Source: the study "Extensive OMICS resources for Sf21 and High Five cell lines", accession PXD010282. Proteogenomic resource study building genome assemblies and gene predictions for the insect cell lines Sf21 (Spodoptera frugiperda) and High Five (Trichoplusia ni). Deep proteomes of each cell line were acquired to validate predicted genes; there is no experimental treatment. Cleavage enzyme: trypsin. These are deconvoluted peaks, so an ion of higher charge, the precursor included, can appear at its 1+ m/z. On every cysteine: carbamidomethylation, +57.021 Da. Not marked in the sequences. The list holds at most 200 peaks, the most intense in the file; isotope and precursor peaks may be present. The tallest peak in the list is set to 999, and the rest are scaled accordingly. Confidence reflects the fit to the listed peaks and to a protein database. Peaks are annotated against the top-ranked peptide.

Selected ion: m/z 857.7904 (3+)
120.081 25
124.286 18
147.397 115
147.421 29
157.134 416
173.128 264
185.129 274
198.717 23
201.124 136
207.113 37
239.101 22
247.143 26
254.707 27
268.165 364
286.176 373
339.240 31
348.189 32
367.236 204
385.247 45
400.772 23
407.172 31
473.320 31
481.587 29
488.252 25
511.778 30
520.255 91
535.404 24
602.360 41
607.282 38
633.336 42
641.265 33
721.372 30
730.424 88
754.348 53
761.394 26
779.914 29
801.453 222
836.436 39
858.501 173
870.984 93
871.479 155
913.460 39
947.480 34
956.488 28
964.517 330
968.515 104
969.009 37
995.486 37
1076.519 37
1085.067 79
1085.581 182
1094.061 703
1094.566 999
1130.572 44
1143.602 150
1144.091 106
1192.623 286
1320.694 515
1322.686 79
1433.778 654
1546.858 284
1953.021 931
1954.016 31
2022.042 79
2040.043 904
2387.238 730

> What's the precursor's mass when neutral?
Mass (neutral) 2570.349 Da, computed as (m/z − 1.00728) × 3.

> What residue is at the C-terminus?
K = lysine.

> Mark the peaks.
120.081 → F immonium
157.134 → a2+
173.128 → internal-TV-CO
185.129 → b2+
201.124 → internal-TV
247.143 → internal-VF
268.165 → b3-H2O+
286.176 → b3+
367.236 → b4-H2O+
385.247 → b4+
473.320 → y4+
520.255 → internal-PDGHL
602.360 → y5+
633.336 → internal-PDGHLL
730.424 → y6+
801.453 → y7+
870.984 → y15++
871.479 → y15++ isotope
947.480 → y8-NH3+
964.517 → y8+
968.515 → y17-NH3++
969.009 → y17-NH3++ isotope
1076.519 → y9-NH3+
1085.067 → y19-H2O++
1094.061 → y19++
1094.566 → y19++ isotope
1143.602 → y20++
1192.623 → y10+
1320.694 → y11+
1433.778 → y12+
1546.858 → y13+
1953.021 → y17+
1954.016 → y17+ isotope
2022.042 → y18-H2O+
2040.043 → y18+
2387.238 → y21+

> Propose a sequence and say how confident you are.
1) AITVFSPDGHLLQVEYAQEAVRK (99%)

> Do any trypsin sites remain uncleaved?
1, after R22.

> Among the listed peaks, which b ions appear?
b2, b3 and b4.